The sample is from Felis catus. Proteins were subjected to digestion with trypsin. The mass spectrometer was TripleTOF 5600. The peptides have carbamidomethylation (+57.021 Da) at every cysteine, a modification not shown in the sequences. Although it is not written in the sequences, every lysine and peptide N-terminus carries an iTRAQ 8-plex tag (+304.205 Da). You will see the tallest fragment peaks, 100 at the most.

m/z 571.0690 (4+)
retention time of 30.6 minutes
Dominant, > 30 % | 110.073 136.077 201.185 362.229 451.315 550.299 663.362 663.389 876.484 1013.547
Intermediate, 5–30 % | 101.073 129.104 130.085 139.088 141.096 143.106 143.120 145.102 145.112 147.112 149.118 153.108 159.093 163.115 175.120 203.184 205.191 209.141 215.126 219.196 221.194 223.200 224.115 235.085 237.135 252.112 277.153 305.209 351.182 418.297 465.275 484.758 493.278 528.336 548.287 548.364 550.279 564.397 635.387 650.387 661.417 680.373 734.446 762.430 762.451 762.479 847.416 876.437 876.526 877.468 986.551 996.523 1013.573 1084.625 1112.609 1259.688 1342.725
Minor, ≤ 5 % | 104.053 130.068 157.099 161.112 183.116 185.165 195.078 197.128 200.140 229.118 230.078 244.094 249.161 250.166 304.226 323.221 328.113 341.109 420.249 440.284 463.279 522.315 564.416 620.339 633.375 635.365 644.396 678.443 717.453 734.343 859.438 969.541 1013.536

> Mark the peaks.
451.32 -> y1 +K, 564.40 -> y2 +L, 678.44 -> y3 +N, 362.23 -> b1 +G, 493.28 -> b2 +M, 550.30 -> b3 +G, 663.39 -> b4 +L, 762.45 -> b5 +V, 876.48 -> b6 +N, 1013.55 -> b7 +H, 1112.61 -> b8 +V, 1259.69 -> b9 +F, 859.44 -> b13++, 661.42 -> y3-NH3, 996.52 -> b7-NH3, 1342.73 -> b10-H2O, 465.28 -> a2, 635.39 -> a4, 734.45 -> a5, 1084.63 -> a8, 209.14 -> HV-CO internal, 230.08 -> DN internal, 237.14 -> HV internal, 244.09 -> QD internal, 104.05 -> Imm-M, 110.07 -> Imm-H

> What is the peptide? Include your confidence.
1) GMGLVNHVFTQDNLK (near certain, 99%)